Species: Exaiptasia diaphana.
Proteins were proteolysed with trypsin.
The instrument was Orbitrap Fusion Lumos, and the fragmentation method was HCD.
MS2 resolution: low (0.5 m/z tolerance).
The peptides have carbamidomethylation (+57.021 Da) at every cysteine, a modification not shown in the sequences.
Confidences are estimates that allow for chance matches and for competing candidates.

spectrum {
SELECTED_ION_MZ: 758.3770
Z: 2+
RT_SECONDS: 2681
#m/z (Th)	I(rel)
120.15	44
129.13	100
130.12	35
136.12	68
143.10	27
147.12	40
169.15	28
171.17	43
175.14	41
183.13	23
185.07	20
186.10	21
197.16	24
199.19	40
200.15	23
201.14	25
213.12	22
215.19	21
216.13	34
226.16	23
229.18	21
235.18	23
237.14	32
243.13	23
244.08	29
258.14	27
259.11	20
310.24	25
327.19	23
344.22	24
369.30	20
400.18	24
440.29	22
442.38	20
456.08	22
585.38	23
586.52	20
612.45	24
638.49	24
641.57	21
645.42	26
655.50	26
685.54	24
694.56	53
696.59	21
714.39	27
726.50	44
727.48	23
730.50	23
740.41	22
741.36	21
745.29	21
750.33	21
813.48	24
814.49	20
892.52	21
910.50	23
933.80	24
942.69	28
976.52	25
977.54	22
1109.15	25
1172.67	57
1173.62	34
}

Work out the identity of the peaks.
y1: 147.12
y2: 310.24
y4: 585.38
y5: 714.39
y6: 813.48
y7: 976.52
y9: 1172.67
b2: 216.13
b3: 344.22
y1-H2O: 129.13
b2-NH3: 199.19
b3-NH3: 327.19
imm F: 120.15
imm Y: 136.12
y9 M+1: 1173.62

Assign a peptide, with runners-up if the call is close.
TNQPVYVEFQYK (prob. 99%)

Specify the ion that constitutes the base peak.
The peak at m/z 129.13 is y1-H2O: the last residue (K), charge 1+ after loss of water.

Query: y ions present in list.
y1, y2, y4, y5, y6, y7 and y9.